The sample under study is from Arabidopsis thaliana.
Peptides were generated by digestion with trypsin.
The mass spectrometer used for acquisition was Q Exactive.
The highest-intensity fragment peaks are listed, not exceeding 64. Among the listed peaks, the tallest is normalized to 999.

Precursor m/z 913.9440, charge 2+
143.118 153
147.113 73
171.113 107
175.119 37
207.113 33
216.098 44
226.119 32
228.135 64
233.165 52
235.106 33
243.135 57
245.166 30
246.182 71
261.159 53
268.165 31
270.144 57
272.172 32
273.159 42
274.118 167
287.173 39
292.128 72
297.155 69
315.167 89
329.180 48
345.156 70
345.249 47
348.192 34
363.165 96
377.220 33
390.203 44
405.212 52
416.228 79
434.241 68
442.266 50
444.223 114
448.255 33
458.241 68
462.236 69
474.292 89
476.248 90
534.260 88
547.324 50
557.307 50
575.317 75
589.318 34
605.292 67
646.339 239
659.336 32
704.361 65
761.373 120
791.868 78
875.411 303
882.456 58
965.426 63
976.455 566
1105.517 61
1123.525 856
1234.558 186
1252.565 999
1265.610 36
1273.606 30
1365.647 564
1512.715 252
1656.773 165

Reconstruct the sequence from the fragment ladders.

The precursor m/z of 913.9440 at charge 2+ translates to a neutral mass of 1825.873 Da.

y-ion series, C-terminus onward, starting at 19.018 (water plus a proton):
y1 147.113: +128.095 = K
y2 246.182: +99.069 = V
y3 345.249: +99.067 = V
y4 474.292: +129.043 = E
y5 589.318: +115.026 = D
y6 646.339: +57.021 = G
y7 761.373: +115.034 = D
y8 875.411: +114.038 = N
y9 976.455: +101.044 = T
y10 1123.525: +147.070 = F
y11 1252.565: +129.040 = E
y12 1365.647: +113.082 = L/I
y13 1512.715: +147.068 = F
y15 1656.773: +144.058 = a gap that may be G + S (this step gives no order)
From the end of the y ladder to the whole peptide (MH+): 170.11 = a gap that may be A + V, or G + L/I (this step gives no order)

b series read N-terminus first; origin at a proton (1.007):
b2 171.113: +170.106 = a gap that may be A + V, or G + L/I (this step gives no order)
b3 228.135: +57.022 = G
b4 315.167: +87.032 = S
b5 462.236: +147.069 = F
b6 575.317: +113.081 = L/I
b7 704.361: +129.044 = E

Result: [gap 170.106]GSFLEFTNDGDEVVK, incomplete where a mass is shown. I and L are not distinguished.

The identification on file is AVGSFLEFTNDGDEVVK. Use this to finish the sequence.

170.106 = AV (calculated 170.106)
Total: 1825.873 Da calculated, 1825.873 Da from the precursor.

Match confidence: very strong, 99%
What each peak is:
mz,ion
143.118,a2
147.113,y1
171.113,b2
207.113,internal SF-CO
216.098,internal TN
228.135,b3
233.165,internal FL-CO
235.106,internal SF
243.135,internal LE
246.182,y2
261.159,internal FL
274.118,internal GSF-H2O
287.173,a4
292.128,internal GSF
297.155,b4-H2O
315.167,b4
345.156,internal FTN-H2O
345.249,y3
348.192,internal SFL
363.165,internal FTN
390.203,internal FLE
405.212,internal GSFL
434.241,a5
444.223,b5-H2O
462.236,b5
474.292,y4
547.324,a6
557.307,b6-H2O
575.317,b6
589.318,y5
646.339,y6
704.361,b7
761.373,y7
791.868,y14-NH3²⁺
875.411,y8
976.455,y9
1105.517,y10-H2O
1123.525,y10
1234.558,y11-H2O
1252.565,y11
1365.647,y12
1512.715,y13
1656.773,y15